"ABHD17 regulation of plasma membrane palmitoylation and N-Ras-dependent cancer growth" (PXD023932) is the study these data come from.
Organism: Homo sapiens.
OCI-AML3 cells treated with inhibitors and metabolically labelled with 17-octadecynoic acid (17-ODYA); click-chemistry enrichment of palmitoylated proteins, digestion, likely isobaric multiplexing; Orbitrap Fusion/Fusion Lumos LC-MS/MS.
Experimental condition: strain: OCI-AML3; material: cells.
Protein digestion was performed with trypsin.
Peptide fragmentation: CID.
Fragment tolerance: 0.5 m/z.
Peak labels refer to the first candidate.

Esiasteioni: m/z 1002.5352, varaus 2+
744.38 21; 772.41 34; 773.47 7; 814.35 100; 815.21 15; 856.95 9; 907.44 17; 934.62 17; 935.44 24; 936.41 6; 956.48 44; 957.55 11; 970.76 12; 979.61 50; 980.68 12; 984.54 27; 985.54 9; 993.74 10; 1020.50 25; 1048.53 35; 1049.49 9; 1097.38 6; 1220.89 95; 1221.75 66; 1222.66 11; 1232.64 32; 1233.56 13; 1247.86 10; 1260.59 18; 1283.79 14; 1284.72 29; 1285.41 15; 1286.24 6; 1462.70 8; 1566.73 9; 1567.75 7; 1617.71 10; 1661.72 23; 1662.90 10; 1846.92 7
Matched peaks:
- 956.48: y8
- 1232.64: y10
- 1462.70: y12
- 1661.72: y14
- 772.41: b5
- 935.44: b6
- 1048.53: b7
- 1617.71: b12
- 744.38: a5
- 907.44: a6
- 1020.50: a7
- 993.74: prec-H2O++
- 773.47: b5 M+1
- 936.41: b6 M+1
- 957.55: y8 M+1
- 1049.49: b7 M+1
- 1233.56: y10 M+1
- 1662.90: y14 M+1
Peptide: [TMT6plex]-IAQS[Formyl]DYIPTQQDVLR (confidence 30%); else [TMT6plex]-IAQSDYIPT[Formyl]QQDVLR (confidence 5%)
The doubt is over which residue is modified.
Precursor neutral mass: 2003.056 Da